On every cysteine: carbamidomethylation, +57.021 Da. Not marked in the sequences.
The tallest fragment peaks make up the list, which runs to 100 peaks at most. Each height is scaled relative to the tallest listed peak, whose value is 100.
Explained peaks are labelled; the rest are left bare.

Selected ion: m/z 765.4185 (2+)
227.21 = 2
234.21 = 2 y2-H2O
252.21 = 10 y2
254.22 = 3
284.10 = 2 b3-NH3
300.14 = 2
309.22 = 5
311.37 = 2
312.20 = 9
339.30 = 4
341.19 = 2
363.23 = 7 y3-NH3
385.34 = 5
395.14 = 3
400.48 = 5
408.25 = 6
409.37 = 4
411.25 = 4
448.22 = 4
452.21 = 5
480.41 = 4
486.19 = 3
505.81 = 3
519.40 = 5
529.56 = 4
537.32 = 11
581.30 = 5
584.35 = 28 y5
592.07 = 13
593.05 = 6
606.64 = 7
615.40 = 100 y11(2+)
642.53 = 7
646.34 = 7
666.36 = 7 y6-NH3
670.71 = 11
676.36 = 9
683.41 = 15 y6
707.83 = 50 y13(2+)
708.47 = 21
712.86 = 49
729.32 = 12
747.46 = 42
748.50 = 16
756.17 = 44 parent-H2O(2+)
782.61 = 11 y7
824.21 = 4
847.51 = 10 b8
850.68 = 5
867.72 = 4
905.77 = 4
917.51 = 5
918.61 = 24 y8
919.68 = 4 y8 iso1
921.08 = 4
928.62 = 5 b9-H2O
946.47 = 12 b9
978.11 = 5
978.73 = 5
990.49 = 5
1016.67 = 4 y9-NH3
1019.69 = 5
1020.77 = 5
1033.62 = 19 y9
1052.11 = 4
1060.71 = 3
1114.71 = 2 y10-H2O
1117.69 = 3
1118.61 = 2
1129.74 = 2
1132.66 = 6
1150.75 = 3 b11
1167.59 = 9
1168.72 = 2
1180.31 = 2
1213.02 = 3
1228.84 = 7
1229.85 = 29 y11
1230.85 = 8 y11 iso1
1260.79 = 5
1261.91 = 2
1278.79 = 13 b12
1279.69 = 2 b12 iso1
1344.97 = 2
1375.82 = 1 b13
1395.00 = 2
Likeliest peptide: DGQPVDK[+8.0142]VVGFQPK[+8.0142] (confidence 0.99)
Chemical formula: C56[13C]12H108N14[15N]4O21
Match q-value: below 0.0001
Neutral mass: 1528.822 Da

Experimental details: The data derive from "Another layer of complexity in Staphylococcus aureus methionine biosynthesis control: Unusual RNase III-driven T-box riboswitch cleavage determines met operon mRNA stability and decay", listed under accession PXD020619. In terms of species, the sample is from Staphylococcus aureus subsp. aureus str. Newman. Recorded for this sample: strain: Newman; material: cells; medium: chemically defined medium without methionine; treatment: methionine addition after methionine deprivation; dose: 10 mM methionine. The proteins had been digested by trypsin. Low-resolution MS/MS; allow 0.5 m/z on fragment masses.